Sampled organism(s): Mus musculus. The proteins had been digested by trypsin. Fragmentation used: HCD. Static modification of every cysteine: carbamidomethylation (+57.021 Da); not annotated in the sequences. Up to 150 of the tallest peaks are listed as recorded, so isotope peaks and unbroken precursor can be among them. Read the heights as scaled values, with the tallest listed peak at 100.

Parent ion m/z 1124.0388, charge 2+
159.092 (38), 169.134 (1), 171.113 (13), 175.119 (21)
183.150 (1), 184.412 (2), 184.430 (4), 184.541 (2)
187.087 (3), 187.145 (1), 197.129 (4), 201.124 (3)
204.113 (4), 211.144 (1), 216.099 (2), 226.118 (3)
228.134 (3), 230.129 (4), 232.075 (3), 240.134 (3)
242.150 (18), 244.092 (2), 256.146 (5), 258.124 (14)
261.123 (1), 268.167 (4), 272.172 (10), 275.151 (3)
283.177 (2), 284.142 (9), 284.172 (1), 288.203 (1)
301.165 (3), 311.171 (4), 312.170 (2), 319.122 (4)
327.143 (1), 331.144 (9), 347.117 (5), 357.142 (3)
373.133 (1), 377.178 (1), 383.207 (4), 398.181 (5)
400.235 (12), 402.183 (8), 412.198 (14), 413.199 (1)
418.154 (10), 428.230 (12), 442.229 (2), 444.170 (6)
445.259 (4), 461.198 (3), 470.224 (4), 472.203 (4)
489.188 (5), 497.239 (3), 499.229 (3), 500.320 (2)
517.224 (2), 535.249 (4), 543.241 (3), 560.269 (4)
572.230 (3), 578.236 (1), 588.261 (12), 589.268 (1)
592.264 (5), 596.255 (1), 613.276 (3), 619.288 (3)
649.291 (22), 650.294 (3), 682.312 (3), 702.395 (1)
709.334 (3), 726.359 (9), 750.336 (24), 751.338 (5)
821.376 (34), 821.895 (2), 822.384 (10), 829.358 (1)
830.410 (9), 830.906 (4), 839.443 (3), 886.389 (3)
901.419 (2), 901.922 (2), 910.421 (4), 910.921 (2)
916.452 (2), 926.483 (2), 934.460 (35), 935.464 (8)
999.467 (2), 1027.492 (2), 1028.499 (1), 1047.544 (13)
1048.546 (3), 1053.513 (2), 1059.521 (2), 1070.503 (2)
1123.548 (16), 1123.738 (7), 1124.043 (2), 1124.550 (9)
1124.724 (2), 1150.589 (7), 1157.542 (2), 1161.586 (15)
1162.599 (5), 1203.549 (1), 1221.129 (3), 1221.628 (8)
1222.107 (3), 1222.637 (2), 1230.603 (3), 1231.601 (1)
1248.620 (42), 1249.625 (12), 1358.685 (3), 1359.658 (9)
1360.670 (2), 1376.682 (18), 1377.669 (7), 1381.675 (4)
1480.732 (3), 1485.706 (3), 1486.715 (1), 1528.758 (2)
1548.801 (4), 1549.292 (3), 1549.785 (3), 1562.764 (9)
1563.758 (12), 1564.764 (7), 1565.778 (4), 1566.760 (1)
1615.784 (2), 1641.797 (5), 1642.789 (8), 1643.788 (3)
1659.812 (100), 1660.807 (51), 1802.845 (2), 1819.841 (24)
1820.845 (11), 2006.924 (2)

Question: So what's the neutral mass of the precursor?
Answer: 2246.063 Da. Working: subtract the proton mass 1.00728 from the m/z, then multiply by 2.

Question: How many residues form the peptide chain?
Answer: The peptide is 21 residues long.

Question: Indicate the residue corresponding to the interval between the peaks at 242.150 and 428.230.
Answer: Peak-to-peak difference 186.080; matches tryptophan (W), residue mass 186.079.

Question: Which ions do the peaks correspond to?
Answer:
159.09 Imm-W
171.11 b2
175.12 y1
216.10 internal-QS
228.13 internal-NI
230.13 internal-AW-CO
242.15 b3
256.15 internal-PW-CO
258.12 internal-AW
284.14 internal-PW
319.12 internal-WC-CO
347.12 internal-WC
377.18 y3
400.24 a4
412.20 internal-PWQ
413.20 internal-PWQ+i
418.15 internal-AWC
428.23 b4
444.17 internal-WCP
461.20 y4-NH3
499.23 internal-PWQS
517.22 internal-VAWC
535.25 y5
560.27 a5
572.23 internal-CPWQ
588.26 b5
589.27 b5+i
592.26 y6
613.28 internal-PWQSN
649.29 y7
650.29 y7+i
726.36 internal-PWQSNI
750.34 y8
751.34 y8+i
821.38 y9
821.90 y16-NH3^2
822.38 y9+i
830.41 y16^2
830.91 y16^2+i
901.42 y17-H2O^2
901.92 y17-H2O^2+i
910.42 y17^2
910.92 y17^2+i
916.45 y10-H2O
934.46 y10
935.46 y10+i
1047.54 y11
1048.55 y11+i
1124.04 prec^2
1161.59 y12
1162.60 y12+i
1230.60 y13-H2O
1231.60 y13-H2O+i
1248.62 y13
1249.63 y13+i
1359.66 y14-NH3
1360.67 y14-NH3+i
1376.68 y14
1562.76 y15
1563.76 y15+i
1564.76 y15+2i
1565.78 y15+3i
1641.80 y16-H2O
1642.79 y16-NH3
1643.79 y16-NH3+i
1659.81 y16
1660.81 y16+i
1819.84 y17
1820.85 y17+i

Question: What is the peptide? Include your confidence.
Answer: AVAWCPWQSNILATGGGTSDR [99%]

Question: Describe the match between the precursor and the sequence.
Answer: Computed m/z 1124.0342, giving +4.1 ppm error.